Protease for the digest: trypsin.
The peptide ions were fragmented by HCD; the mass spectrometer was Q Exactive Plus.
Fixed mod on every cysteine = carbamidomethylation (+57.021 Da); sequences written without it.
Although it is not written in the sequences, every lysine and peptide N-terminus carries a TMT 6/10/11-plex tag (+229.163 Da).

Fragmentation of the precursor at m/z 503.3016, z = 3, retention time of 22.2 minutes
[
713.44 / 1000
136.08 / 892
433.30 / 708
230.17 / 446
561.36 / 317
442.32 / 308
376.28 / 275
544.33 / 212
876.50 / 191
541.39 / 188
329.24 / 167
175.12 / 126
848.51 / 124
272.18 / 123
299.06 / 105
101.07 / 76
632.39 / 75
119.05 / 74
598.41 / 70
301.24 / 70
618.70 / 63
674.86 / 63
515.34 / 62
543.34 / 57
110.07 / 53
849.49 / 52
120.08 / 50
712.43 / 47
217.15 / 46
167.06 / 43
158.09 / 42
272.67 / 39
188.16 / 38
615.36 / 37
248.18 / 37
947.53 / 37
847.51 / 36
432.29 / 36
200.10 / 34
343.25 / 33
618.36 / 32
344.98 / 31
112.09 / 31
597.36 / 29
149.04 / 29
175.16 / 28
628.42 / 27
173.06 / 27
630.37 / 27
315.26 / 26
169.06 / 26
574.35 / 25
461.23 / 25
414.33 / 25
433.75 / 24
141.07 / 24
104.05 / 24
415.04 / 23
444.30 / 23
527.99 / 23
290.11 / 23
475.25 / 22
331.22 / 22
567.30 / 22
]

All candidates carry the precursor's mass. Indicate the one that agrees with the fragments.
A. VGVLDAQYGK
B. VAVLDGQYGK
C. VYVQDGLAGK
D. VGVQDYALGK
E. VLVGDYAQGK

E
b and y ions with a match: 6 for A, 4 for B, 4 for C, 4 for D and 12 for E.

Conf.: very strong
Matched peaks: [(713.44, "b5"), (136.08, "imm(Y)"), (433.30, "y2"), (230.17, "tag ion"), (561.36, "y3"), (442.32, "b2"), (376.28, "y1"), (544.33, "y3-NH3"), (876.50, "b6"), (541.39, "b3"), (329.24, "b1"), (101.07, "imm(Q)"), (632.39, "y4"), (598.41, "b4"), (301.24, "a1"), (543.34, "y3-H2O"), (217.15, "y2++"), (272.67, "y3-NH3++"), (615.36, "y4-NH3"), (947.53, "b7"), (200.10, "internal-AQ"), (173.06, "internal-GD"), (414.33, "a2"), (475.25, "y7-H2O++")]